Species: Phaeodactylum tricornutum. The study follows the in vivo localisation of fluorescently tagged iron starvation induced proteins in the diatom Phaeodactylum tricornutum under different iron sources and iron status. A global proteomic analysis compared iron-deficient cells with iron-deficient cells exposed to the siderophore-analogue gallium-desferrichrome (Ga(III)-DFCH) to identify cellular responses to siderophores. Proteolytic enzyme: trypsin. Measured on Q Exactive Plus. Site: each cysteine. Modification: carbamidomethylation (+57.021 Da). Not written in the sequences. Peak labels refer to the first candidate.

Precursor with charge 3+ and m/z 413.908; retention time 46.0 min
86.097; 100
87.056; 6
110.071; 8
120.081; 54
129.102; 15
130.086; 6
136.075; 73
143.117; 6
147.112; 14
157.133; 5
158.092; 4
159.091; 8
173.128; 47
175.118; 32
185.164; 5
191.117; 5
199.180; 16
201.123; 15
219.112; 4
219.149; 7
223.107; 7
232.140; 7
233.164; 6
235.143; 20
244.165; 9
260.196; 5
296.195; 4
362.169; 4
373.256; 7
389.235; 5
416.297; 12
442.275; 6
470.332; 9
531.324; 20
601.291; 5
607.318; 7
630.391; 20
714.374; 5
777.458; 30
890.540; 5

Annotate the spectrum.
86.097 -> imm(L/I); 120.081 -> imm(F); 136.075 -> imm(Y); 158.092 -> y1-NH3; 173.128 -> internal-SL-CO; 175.118 -> y1; 201.123 -> internal-SL; 235.143 -> a2; 362.169 -> internal-FVD; 389.235 -> y6^2; 416.297 -> y3; 531.324 -> y4; 630.391 -> y5; 777.458 -> y6; 890.540 -> y7

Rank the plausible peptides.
{"VYSLFVDIKR": 0.99}

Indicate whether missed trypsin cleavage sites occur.
1 skipped, after K9.

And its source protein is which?
RuvB-like helicase (PTTT1_LOCUS46067, A0A8J9X6C0), residues 262 to 271.

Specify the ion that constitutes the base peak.
Assignment for m/z 86.097: imm(L/I), i.e. the immonium ion of leucine or isoleucine.